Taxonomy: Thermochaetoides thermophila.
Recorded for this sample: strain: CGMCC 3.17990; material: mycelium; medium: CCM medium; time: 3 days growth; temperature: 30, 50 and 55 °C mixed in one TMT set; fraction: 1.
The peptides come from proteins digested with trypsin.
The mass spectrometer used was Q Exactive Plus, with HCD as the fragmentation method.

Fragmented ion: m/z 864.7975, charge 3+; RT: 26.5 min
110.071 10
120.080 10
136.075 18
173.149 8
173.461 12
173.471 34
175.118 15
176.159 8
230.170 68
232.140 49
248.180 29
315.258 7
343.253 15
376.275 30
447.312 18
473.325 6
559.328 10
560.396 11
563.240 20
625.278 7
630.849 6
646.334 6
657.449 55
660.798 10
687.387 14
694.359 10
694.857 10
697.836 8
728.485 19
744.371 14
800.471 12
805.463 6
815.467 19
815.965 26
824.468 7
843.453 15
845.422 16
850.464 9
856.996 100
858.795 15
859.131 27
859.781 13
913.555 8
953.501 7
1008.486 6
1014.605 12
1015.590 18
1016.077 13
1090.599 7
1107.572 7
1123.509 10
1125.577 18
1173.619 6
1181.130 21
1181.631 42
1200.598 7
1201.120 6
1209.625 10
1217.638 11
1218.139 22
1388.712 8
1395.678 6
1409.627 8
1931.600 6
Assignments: {"intact tag": 230.17, "y2": 232.14, "b17²⁺ 13C": 1181.63, "parent-NH3³⁺": 859.13, "b17²⁺": 1181.13, "y5": 563.24, "y18²⁺": 1125.58, "b14²⁺": 1015.59, "parent-H2O³⁺": 858.80, "y1": 175.12, "b1": 343.25, "b4": 687.39, "b7": 1014.61, "b5": 800.47, "b3": 559.33, "b6": 913.56, "y10²⁺": 697.84, "y15²⁺": 953.50, "a1": 315.26, "b18-NH3²⁺": 1201.12}
Top hit: (+229.16)-ISEQILTIASQSK(+229.16)D(+57.02)ESDGR
ID confidence: 70%
Also possible: none in contention